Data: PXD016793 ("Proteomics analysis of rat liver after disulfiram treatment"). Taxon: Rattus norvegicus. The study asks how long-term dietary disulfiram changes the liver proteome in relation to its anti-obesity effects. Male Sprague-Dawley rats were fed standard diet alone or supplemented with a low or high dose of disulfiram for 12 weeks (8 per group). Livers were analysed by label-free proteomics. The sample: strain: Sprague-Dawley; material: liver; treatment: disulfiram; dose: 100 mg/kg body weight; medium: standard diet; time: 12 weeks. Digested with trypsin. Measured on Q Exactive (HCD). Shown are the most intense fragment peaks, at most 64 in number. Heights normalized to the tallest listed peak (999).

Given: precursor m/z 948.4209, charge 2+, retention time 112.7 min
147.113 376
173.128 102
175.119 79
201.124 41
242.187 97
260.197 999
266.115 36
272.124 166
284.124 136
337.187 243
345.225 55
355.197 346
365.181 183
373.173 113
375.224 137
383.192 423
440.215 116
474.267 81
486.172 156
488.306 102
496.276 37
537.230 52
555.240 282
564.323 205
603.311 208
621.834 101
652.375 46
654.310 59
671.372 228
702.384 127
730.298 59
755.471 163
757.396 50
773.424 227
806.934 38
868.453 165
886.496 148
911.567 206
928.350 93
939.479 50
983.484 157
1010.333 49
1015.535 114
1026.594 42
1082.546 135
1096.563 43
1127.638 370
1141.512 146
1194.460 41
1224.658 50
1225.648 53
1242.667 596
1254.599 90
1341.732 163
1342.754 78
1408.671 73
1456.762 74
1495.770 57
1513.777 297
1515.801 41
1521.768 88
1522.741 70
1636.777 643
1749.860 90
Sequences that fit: {"HSM(ox)NPFC(triox)EIAVEEAVR": "40%", "anything else": "60%"}
Peak assignments:
147.113 376 ?
173.128 102 ?
175.119 79 y1
201.124 41 ?
242.187 97 ?
260.197 999 ?
266.115 36 ?
272.124 166 ?
284.124 136 ?
337.187 243 ?
345.225 55 y3
355.197 346 ?
365.181 183 ?
373.173 113 ?
375.224 137 ?
383.192 423 ?
440.215 116 ?
474.267 81 y4
486.172 156 b4
488.306 102 ?
496.276 37 ?
537.230 52 ?
555.240 282 ?
564.323 205 ?
603.311 208 y5
621.834 101 ?
652.375 46 ?
654.310 59 ?
671.372 228 ?
702.384 127 y6
730.298 59 b6
755.471 163 ?
757.396 50 ?
773.424 227 y7
806.934 38 ?
868.453 165 ?
886.496 148 y8
911.567 206 ?
928.350 93 ?
939.479 50 ?
983.484 157 ?
1010.333 49 b8
1015.535 114 y9
1026.594 42 ?
1082.546 135 ?
1096.563 43 ?
1127.638 370 ?
1141.512 146 ?
1194.460 41 b10
1224.658 50 ?
1225.648 53 ?
1242.667 596 ?
1254.599 90 ?
1341.732 163 ?
1342.754 78 ?
1408.671 73 ?
1456.762 74 ?
1495.770 57 ?
1513.777 297 ?
1515.801 41 ?
1521.768 88 ?
1522.741 70 ?
1636.777 643 ?
1749.860 90 ?